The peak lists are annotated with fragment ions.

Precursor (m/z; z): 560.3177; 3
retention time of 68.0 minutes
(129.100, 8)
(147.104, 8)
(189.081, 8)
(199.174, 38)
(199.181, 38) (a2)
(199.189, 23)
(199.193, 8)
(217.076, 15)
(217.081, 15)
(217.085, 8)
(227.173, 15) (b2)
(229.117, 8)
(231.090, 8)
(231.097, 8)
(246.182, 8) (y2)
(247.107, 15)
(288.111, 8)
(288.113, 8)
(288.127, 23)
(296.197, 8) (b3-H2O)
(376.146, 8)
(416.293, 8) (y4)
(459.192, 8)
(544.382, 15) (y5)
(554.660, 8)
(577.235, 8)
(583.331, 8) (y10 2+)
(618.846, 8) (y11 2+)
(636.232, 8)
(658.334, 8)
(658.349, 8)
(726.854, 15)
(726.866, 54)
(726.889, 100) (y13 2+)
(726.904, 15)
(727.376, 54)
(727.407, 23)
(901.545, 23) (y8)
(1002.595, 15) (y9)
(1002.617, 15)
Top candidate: LISEAYTEIDKAVVK [firm]
PTMs: none
Formula: C76H127N17O25
Intensity explained: 36%
Backbone bonds with an ion: 8 of 14
Protein: Uncharacterized protein (CHLRE_12g494750v5, A8JDN4)
Protein positions: 105-119
Organism: Chlamydomonas reinhardtii
Measured neutral mass: 1677.931 Da
Residues the ladder does not order: S3-E4, E8-D10, A12-V13, V14-K15

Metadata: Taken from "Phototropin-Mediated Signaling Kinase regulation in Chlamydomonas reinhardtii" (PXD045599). The origin of the sample is Chlamydomonas reinhardtii. Proteins were digested with trypsin. Instrument = TripleTOF 5600.